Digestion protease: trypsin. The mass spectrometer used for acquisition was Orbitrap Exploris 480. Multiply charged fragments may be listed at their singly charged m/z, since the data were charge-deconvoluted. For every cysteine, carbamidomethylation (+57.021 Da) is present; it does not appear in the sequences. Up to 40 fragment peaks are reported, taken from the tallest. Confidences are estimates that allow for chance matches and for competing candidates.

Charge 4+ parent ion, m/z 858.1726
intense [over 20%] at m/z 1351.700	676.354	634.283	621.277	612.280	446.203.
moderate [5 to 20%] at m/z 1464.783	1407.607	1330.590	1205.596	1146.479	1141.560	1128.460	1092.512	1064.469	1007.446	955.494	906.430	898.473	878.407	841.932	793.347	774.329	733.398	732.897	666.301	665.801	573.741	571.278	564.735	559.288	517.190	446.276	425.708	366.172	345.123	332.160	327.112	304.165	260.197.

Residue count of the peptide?
Residues: 28.

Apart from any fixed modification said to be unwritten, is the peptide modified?
Yes. Mods: dioxidation on W16.

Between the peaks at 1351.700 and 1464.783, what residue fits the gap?
Spacing 113.083 -> leucine or isoleucine (L/I), residue mass 113.084.

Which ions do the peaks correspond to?
y2 +IK at 260.20; y3 +W at 446.28; y9 at 1141.56; y11 +PL at 1351.70; y11^2 at 676.35; y12 +I at 1464.78; y12^2 at 732.90; y13^2 +W[+31.9898] at 841.93; y14^2 +L at 898.47; y15^2 +N at 955.49; b5 at 634.28; b6^2 +P at 366.17; b7 +F at 878.41; b8 +E at 1007.45; b9 +G at 1064.47; b12 +LDD at 1407.61; internal LW[+31.9898]-28 at 304.17; internal LW[+31.9898] at 332.16; internal NLW[+31.9898] at 446.20; internal INLW[+31.9898] at 559.29; y12^2+i at 733.40

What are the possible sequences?
* FDKENPFEGLDDINLW[+31.9898]IPLSENHDIWIK (90%)